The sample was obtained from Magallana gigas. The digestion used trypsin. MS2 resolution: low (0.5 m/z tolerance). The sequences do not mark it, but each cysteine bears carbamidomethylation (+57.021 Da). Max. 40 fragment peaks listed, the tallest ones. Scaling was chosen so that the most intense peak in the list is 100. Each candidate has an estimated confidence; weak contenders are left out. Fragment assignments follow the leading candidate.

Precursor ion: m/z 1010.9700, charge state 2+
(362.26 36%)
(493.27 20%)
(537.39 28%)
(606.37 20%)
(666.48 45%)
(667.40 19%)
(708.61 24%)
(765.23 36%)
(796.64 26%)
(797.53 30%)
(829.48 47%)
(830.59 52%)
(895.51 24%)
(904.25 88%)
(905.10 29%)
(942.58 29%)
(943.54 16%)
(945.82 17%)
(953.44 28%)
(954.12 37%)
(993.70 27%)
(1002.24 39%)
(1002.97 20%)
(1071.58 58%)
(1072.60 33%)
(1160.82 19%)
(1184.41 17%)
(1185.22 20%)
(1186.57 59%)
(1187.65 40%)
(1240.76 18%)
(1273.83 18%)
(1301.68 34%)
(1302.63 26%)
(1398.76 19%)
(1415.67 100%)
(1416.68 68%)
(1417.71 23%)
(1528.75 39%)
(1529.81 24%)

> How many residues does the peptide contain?
Residue count: 16.

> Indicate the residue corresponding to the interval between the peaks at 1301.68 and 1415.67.
The difference is 113.99, which corresponds to asparagine (N), residue mass 114.04.

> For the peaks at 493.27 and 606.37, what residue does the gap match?
The difference is 113.10, which corresponds to leucine or isoleucine (L/I), residue mass 113.08.

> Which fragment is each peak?
b(3) at 362.26; b(4) at 493.27; y(4) at 537.39; b(5) at 606.37; y(5) at 666.48; y(5) M+1 at 667.40; y(11)^2+ at 708.61; y(12)^2+ at 765.23; y(6) at 829.48; y(13)^2+ at 830.59; y(14)^2+ at 904.25; y(7) at 942.58; y(7) M+1 at 943.54; y(15)^2+ at 953.44; precursor-18^2+ at 1002.24; y(8) at 1071.58; y(8) M+1 at 1072.60; y(9) at 1186.57; y(9) M+1 at 1187.65; y(10) at 1301.68; y(10) M+1 at 1302.63; y(11)-17 at 1398.76; y(11) at 1415.67; y(11) M+1 at 1416.68; y(12) at 1528.75; y(12) M+1 at 1529.81

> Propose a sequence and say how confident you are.
- DVFMLNDDELYESFKR, 0.99